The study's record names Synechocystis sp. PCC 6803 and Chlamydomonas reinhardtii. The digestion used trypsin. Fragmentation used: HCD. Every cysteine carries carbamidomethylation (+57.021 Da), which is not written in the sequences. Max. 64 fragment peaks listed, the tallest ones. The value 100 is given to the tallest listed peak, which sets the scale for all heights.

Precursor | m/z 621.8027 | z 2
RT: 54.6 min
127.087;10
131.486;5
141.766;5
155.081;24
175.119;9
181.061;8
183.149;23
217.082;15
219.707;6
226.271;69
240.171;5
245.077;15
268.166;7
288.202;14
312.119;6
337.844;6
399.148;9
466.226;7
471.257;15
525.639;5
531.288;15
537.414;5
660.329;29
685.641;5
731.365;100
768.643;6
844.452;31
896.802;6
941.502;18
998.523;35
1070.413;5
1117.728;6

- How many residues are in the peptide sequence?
  Peptide length = 11 residues.

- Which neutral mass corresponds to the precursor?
  Computed: 1241.591 Da. Method: (m/z − 1.00728) × 2.

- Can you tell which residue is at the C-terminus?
  R (arginine).

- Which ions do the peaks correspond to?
  175.119 y1, 288.202 y2, 531.288 y4, 660.329 y5, 731.365 y6, 844.452 y7, 941.502 y8, 471.257 y8++, 998.523 y9, 245.077 b2, 399.148 b4, 217.082 a2, 127.087 int. GP-CO, 155.081 int. GP, 268.166 int. GPI

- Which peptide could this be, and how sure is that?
  DEGPIAENEIR (0.99)

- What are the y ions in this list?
  y1, y2, y4, y5, y6, y7, y8 and y9.

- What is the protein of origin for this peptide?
  DNA/RNA-binding protein Alba-like domain-containing protein (CHLRE_09g409500v5, A0A2K3DFH7, Chlamydomonas reinhardtii), residues 19 to 29.